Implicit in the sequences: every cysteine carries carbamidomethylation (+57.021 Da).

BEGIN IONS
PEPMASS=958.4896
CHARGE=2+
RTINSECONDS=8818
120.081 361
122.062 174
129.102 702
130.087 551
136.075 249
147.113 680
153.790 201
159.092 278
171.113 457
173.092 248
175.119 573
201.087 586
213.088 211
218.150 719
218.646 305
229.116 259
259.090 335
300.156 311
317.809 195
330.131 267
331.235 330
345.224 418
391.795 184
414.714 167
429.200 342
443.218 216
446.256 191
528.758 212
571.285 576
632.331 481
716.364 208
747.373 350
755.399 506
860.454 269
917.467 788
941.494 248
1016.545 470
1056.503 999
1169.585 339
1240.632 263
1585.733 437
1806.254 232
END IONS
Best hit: RIGEDALWDIAETDLAK
Confidence: secure
Next best: none
Modifications: none; Calculated monoisotopic mass: 1914.9687 Da; Mass error: -2.1 ppm; Share of listed intensity explained: 48%; Backbone bonds with an ion: 10 of 16; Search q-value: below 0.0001; Precursor neutral mass: 1914.965 Da; Order not shown by the fragments: R1-D5, A6-L7, E12-T13
Fragment ions:
129.102  y1-H2O
130.087  y1-NH3
147.113  y1
159.092  W immonium
218.150  y2
300.156  int. IGE
331.235  y3
429.200  int. EDAL
446.256  y4
528.758  b9^2+
571.285  b5
755.399  b7
941.494  b8
1056.503  b9
1169.585  b10
1240.632  b11
1585.733  b14

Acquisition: Species listed for the study: Candida albicans and Proteus mirabilis HI4320. Proteins were digested with trypsin. Instrument used: Q Exactive HF.